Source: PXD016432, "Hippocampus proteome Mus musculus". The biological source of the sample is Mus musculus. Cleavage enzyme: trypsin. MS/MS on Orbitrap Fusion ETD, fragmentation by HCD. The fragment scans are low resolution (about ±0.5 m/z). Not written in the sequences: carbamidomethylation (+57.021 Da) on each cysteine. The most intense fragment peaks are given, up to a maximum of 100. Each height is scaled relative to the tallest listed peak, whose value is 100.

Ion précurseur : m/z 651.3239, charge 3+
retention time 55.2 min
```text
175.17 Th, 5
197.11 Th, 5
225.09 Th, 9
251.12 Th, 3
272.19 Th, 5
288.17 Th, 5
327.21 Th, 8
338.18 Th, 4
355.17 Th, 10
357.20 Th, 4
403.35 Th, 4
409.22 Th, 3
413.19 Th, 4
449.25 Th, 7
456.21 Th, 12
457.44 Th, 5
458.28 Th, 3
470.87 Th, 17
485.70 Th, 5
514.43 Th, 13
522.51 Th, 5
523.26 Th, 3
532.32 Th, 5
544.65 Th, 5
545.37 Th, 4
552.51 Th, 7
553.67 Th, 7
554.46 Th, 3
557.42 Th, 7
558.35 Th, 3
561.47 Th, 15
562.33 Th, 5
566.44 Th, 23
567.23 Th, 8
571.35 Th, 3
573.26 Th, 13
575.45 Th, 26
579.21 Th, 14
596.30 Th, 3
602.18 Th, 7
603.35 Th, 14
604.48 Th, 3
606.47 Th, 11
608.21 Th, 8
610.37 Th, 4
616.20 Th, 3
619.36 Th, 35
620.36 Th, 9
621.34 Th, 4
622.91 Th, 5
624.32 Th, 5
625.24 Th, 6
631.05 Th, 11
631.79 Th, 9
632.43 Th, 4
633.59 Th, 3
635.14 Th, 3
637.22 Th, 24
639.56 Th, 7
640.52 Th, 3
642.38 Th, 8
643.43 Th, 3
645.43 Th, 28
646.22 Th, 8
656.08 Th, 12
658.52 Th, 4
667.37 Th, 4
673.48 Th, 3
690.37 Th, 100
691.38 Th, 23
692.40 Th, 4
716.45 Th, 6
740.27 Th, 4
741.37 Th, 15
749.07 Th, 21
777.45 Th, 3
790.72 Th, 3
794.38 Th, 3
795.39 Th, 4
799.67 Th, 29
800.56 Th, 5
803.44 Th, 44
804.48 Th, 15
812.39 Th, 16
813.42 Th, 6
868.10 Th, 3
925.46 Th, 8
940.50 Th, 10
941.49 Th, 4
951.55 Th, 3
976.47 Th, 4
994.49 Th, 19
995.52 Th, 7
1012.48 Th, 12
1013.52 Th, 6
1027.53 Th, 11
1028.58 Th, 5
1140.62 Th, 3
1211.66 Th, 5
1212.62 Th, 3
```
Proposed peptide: (carb)-SSHTWVALSHIAGLCNR, probability 0.75; alternatively other, probability 0.25
Peak annotations:
175.17,y1
449.25,y3
225.09,y3++
619.36,y5
690.37,y6
803.44,y7
940.50,y8
470.87,y8++
1027.53,y9
514.43,y9++
1140.62,y10
1211.66,y11
606.47,y11++
656.08,y12++
749.07,y13++
799.67,y14++
868.10,y15++
579.21,y15+++
355.17,b3
456.21,b4
642.38,b5
741.37,b6
812.39,b7
925.46,b8
1012.48,b9
575.45,b10++
631.79,b11++
667.37,b12++
272.19,y2-NH3
624.32,b5-H2O
794.38,b7-H2O
994.49,b9-H2O
566.44,b10-H2O++
327.21,a3
645.43,prec-H2O+++
620.36,y5 13C
643.43,b5 13C
691.38,y6 13C
804.48,y7 13C
813.42,b7 13C
941.49,y8 13C
995.52,b9-H2O 13C
1013.52,b9 13C
1028.58,y9 13C
1212.62,y11 13C